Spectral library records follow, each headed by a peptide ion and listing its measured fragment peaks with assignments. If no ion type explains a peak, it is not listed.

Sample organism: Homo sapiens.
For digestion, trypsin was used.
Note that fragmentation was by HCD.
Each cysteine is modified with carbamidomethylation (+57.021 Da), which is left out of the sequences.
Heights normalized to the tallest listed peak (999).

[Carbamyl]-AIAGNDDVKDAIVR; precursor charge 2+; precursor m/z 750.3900
```text
175.12[737] "y1"
200.14[100] "a2"
228.13[999] "b2"
257.16[61] "y2-NH3"
274.19[60] "y2"
299.17[258] "b3"
458.31[505] "y4"
507.27[61] "y9-NH3^2+"
573.33[393] "y5"
601.31[352] "y11^2+"
636.83[409] "y12^2+"
693.37[85] "y13^2+"
701.42[303] "y6"
800.49[288] "y7"
915.52[279] "y8"
1030.54[196] "y9"
1184.57[107] "y11-NH3"
1201.61[515] "y11"
1272.65[427] "y12"
```
Chance of being right: 90%

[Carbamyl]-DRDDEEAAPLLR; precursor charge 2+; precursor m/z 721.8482
```text
158.09[20] "y1-NH3"
175.12[228] "y1"
183.15[42] "internal PL-CO"
211.14[52] "internal PL"
271.18[57] "y2-NH3"
288.20[29] "y2"
315.14[29] "b2"
413.14[21] "b3-NH3"
430.17[28] "b3"
481.31[73] "y4-NH3"
498.34[94] "y4"
528.17[63] "b4-NH3"
545.20[61] "b4"
569.38[47] "y5"
634.32[32] "y11-NH3^2+"
640.41[113] "y6"
642.83[222] "y11^2+"
657.21[24] "b5-NH3"
674.24[19] "b5"
713.33[999] "parent-NH3^2+"
769.46[80] "y7"
786.26[23] "b6-NH3"
803.28[27] "b6"
857.29[21] "b7-NH3"
874.32[31] "b7"
898.50[138] "y8"
917.36[22] "a8"
928.33[59] "b8-NH3"
945.36[92] "b8"
1013.53[59] "y9"
1128.56[54] "y10"
1138.46[29] "b10-NH3"
1155.49[37] "b10"
1251.54[25] "b11-NH3"
```
Chance of being right: 99%

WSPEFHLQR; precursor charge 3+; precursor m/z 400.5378
```text
102.06[33] "imm(E)"
110.07[320] "imm(H)"
120.08[984] "imm(F)"
157.10[79] "internal SP-CO"
159.09[763] "imm(W)"
167.08[37] "internal SP-H2O"
175.12[219] "y1"
185.09[134] "internal SP"
199.11[194] "internal PE-CO"
227.10[246] "internal PE"
246.12[111] "a2"
274.12[119] "b2"
277.16[229] "y4^2+"
285.14[67] "internal FH"
296.12[29] "internal SPE-H2O"
303.18[265] "y2"
309.50[137] "y7^3+"
314.14[108] "internal SPE"
350.70[291] "y5^2+"
374.17[29] "internal PEF"
394.86[335] "parent-NH3^3+"
406.21[214] "y6-H2O^2+"
415.22[111] "y6^2+"
416.26[557] "y3"
463.75[999] "y7^2+"
507.26[407] "y8^2+"
527.26[128] "internal EFHL"
553.32[478] "y4"
700.39[723] "y5"
829.43[383] "y6"
```
Chance of being right: 99%

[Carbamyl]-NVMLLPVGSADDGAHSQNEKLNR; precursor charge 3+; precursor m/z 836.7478
```text
175.12[128] "y1"
197.13[46] "internal PV"
211.14[20] "internal LP"
217.14[46] "internal ML-CO"
229.13[108] "a2"
231.12[20] "internal VM"
245.13[57] "internal ML"
254.15[54] "internal PVG"
257.12[999] "b2"
289.16[24] "y2"
341.18[18] "internal PVGS"
360.17[54] "a3"
388.16[862] "b3"
402.25[57] "y3"
501.25[280] "b4"
527.25[61] "internal PVGSAD"
530.34[92] "y4"
563.29[49] "y9^2+"
627.32[84] "y11^2+"
684.84[35] "y12^2+"
685.34[51] "y12^2+ isotope"
742.35[40] "y13^2+"
773.43[59] "y6"
840.89[61] "y16-H2O^2+"
849.89[193] "y16^2+"
850.39[223] "y16^2+ isotope"
899.42[67] "y17^2+"
901.49[69] "y7"
938.94[96] "y18-H2O^2+"
939.44[162] "y18-NH3^2+"
947.95[580] "y18^2+"
988.51[198] "y8"
1004.50[71] "y19^2+"
1125.57[167] "y9"
1196.62[23] "y10"
1253.63[176] "y11"
1368.65[69] "y12"
1483.70[64] "y13"
1554.72[21] "y14"
1698.76[59] "y16"
1797.83[21] "y17"
```
Chance of being right: 99%

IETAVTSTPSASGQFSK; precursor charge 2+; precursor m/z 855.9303
```text
129.10[46] "y1-H2O"
173.09[92] "internal TA"
201.12[61] "internal VT"
215.14[165] "a2"
234.14[56] "y2"
243.13[336] "b2"
254.15[67] "internal TAV-H2O"
272.16[154] "internal TAV"
284.12[85] "internal ETA-H2O"
302.13[88] "internal ETA"
326.17[158] "b3-H2O"
344.18[194] "b3"
373.21[90] "internal TAVT"
381.21[83] "y3"
397.21[313] "b4-H2O"
401.20[202] "internal ETAV"
415.22[177] "b4"
486.29[64] "a5"
496.27[61] "b5-H2O"
509.27[46] "y4"
514.29[96] "b5"
528.24[61] "internal PSASGQ"
566.30[115] "y5"
597.32[73] "b6-H2O"
615.33[52] "b6"
653.33[159] "y6"
724.36[64] "y7"
890.43[69] "y9-H2O"
908.45[999] "y9"
1009.50[264] "y10"
1096.52[356] "y11"
1179.55[55] "y12-H2O"
1197.57[713] "y12"
1296.63[134] "y13"
1297.64[142] "y13 isotope"
1367.67[57] "y14"
```
Chance of being right: 99%